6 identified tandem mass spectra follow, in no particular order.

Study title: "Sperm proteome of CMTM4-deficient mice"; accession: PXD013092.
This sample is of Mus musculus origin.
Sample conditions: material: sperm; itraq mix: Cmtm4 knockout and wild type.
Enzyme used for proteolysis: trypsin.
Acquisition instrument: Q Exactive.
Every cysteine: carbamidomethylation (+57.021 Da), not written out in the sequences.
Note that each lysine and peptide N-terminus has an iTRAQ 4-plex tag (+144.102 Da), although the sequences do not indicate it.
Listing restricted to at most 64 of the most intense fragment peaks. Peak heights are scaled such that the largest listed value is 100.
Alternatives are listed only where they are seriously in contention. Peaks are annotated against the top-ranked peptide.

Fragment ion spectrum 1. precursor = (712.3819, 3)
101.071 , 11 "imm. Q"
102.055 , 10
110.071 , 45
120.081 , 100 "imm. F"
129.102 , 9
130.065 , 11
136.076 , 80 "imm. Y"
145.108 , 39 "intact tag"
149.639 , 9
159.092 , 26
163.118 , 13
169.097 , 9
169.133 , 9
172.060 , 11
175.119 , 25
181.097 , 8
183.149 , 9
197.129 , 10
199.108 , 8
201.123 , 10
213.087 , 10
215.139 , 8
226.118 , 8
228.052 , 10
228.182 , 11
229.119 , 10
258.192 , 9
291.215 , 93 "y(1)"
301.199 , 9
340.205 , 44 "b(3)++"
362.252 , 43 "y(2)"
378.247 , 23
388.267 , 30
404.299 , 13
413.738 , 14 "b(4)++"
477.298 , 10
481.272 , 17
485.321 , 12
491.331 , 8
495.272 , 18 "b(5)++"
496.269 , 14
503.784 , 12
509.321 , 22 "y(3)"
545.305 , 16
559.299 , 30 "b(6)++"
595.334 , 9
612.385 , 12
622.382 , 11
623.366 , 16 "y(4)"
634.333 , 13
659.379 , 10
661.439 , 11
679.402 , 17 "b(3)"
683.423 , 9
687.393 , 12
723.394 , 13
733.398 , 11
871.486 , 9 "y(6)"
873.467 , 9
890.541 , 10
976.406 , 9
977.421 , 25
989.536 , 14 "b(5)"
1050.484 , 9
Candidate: FKDFYQFTFNFAK
Conf.: 0.99
Other possibilities: nothing close
Precursor mass error: -0.7 ppm
Share of listed intensity explained: 47%

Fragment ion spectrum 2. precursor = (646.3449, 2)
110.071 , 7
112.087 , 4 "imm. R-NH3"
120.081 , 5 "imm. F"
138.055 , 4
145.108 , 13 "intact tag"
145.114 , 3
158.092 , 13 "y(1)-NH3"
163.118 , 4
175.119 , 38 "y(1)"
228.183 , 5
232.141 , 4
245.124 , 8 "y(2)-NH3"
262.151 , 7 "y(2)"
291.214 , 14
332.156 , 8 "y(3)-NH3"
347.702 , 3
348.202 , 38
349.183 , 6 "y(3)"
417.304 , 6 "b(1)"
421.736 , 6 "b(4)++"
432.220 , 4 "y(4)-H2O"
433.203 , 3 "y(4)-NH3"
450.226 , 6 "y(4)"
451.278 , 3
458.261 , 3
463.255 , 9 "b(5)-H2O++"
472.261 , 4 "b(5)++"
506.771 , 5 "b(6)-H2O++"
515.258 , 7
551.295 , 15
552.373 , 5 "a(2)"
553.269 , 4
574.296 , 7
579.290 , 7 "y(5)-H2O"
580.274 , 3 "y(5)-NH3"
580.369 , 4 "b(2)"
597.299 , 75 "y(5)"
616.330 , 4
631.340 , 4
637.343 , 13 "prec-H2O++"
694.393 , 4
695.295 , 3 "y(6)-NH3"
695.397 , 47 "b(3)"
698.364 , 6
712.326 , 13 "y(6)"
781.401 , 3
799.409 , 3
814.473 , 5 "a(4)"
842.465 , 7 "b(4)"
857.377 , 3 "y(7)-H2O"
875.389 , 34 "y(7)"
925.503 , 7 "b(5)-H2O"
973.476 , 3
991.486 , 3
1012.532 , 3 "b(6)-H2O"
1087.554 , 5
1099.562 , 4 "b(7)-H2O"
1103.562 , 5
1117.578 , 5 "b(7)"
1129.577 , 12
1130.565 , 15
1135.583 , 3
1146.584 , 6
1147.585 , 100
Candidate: KYDFTSSR
Conf.: 0.99
Other possibilities: nothing close
Precursor mass error: -4.6 ppm
Share of listed intensity explained: 56%

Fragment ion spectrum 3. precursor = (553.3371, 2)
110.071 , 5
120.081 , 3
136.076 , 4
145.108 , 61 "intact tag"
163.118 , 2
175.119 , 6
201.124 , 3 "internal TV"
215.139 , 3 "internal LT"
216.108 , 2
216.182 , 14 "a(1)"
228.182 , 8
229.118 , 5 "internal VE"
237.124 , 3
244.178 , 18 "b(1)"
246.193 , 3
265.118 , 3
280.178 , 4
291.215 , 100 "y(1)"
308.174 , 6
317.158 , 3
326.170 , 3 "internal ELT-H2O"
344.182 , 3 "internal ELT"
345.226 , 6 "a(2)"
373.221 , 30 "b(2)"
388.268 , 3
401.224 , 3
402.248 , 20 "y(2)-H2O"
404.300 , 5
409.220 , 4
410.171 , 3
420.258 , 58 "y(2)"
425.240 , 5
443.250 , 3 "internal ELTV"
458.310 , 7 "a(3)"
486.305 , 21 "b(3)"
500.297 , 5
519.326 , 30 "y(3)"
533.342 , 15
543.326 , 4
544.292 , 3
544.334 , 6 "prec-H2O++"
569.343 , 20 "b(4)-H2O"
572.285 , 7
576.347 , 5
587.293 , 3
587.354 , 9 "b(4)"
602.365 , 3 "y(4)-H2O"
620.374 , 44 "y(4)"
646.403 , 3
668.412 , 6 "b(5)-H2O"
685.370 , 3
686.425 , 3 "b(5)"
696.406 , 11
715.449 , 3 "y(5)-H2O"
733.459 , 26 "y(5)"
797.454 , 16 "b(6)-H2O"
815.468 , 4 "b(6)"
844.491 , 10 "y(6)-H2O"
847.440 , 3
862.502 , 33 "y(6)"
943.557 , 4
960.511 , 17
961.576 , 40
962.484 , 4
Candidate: VELTVEK
Conf.: 0.95
Other possibilities: nothing close
Precursor mass error: -3.4 ppm
Share of listed intensity explained: 74%

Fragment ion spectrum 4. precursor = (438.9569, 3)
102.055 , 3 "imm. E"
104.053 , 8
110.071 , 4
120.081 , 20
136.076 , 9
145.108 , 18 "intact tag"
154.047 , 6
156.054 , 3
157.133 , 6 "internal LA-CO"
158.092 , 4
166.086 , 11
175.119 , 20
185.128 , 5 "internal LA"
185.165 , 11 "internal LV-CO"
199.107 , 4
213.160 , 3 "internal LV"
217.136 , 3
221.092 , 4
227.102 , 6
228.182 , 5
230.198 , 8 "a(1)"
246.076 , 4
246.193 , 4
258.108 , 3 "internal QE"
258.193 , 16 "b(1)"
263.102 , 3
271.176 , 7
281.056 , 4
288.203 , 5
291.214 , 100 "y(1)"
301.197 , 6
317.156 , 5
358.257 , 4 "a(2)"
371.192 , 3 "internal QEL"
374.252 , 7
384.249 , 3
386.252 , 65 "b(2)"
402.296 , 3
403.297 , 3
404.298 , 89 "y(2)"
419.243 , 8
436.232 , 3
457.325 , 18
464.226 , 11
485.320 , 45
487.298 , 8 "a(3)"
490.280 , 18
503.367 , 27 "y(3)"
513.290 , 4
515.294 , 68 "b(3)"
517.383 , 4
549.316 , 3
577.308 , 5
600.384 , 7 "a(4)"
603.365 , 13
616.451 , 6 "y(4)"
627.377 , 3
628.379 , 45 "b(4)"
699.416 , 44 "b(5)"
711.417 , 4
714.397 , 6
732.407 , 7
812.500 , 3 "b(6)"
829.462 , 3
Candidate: LQELALVLK
Conf.: 0.99
Other possibilities: nothing close
Precursor mass error: -2.8 ppm
Share of listed intensity explained: 63%

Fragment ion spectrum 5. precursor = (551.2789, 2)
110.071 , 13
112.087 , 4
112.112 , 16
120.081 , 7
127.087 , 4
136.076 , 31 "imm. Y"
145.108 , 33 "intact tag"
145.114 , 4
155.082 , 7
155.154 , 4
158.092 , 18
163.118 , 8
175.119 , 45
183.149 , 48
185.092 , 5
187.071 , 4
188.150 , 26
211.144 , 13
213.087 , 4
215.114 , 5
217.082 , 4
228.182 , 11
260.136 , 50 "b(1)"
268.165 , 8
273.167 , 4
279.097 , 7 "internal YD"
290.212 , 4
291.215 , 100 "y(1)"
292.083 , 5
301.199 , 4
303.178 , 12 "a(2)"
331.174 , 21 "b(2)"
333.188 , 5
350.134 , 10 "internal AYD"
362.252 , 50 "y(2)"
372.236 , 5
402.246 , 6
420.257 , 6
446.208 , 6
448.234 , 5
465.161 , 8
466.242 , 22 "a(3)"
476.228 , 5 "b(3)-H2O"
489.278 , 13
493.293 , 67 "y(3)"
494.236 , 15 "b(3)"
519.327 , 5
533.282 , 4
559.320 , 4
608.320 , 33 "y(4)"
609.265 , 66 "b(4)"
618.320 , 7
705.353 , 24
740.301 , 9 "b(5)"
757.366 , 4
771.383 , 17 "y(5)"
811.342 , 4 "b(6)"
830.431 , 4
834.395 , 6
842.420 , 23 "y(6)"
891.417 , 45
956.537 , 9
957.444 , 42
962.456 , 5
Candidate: DAYDMAK
Conf.: 0.99
Other possibilities: nothing close
Precursor mass error: +1.5 ppm
Share of listed intensity explained: 54%

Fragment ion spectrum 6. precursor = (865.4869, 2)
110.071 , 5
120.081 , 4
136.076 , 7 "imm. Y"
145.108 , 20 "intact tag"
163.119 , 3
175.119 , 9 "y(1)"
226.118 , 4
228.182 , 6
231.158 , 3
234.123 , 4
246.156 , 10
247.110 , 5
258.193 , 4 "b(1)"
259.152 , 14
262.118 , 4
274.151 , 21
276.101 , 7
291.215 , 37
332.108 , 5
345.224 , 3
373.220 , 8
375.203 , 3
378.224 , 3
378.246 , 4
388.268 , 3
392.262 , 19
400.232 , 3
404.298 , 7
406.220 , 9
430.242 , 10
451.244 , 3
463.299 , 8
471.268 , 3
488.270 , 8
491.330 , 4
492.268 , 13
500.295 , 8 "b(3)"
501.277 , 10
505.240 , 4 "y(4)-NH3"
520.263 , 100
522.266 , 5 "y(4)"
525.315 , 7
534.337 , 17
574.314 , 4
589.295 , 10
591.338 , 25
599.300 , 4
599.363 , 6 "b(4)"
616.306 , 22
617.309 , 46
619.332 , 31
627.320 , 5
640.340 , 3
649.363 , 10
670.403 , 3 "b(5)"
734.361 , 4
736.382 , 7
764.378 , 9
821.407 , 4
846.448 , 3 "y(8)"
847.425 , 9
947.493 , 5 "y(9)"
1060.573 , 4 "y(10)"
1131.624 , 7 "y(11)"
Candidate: LQNVAITGPAVPYSR
Conf.: 0.90
Other possibilities: nothing close
Precursor mass error: -3.0 ppm
Share of listed intensity explained: 13%